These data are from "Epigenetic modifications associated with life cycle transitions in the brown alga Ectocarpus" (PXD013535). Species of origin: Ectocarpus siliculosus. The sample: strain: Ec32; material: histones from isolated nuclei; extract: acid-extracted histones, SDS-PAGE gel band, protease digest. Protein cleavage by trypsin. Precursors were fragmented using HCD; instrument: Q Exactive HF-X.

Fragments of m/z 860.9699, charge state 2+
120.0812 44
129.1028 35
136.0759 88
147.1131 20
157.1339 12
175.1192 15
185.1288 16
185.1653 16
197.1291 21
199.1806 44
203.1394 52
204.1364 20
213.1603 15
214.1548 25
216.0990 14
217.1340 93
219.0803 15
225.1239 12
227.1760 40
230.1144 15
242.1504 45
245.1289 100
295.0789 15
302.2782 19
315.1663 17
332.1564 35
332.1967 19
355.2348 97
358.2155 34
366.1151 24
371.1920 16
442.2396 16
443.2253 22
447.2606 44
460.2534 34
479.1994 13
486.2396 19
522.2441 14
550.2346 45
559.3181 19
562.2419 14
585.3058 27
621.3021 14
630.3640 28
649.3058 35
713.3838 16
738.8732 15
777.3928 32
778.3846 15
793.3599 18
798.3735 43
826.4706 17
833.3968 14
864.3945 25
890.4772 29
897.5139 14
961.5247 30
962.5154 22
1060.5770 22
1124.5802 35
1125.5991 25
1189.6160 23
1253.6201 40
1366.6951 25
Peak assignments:
147.1131 → y1
204.1364 → y2
332.1967 → y3
460.2534 → y4
559.3181 → y5
630.3640 → y6
777.3928 → y7
890.4772 → y8
961.5247 → y9
1124.5802 → y10
1253.6201 → y11
1366.6951 → y12
227.1760 → b2
355.2348 → b3
129.1028 → y1-18
315.1663 → y3-17
442.2396 → y4-18
443.2253 → y4-17
897.5139 → y9-64
1060.5770 → y10-64
1189.6160 → y11-64
738.8732 → y13-18^2+
199.1806 → a2
371.1920 → int(QIE)
136.0759 → Y immonium
Shortlist:
* LLQIEYALM[+15.9949]AVQQGK (very high, 99%)
Modifications: oxidation on M9 | Calculated mass: 1719.9229 Da | Share of listed intensity explained: 42% | Cleavages seen: 13 of 14 | Source protein: Proteasome alpha-type subunits domain-containing protein (Esi_0363_0007, D7FZD1) | Taxon: Ectocarpus siliculosus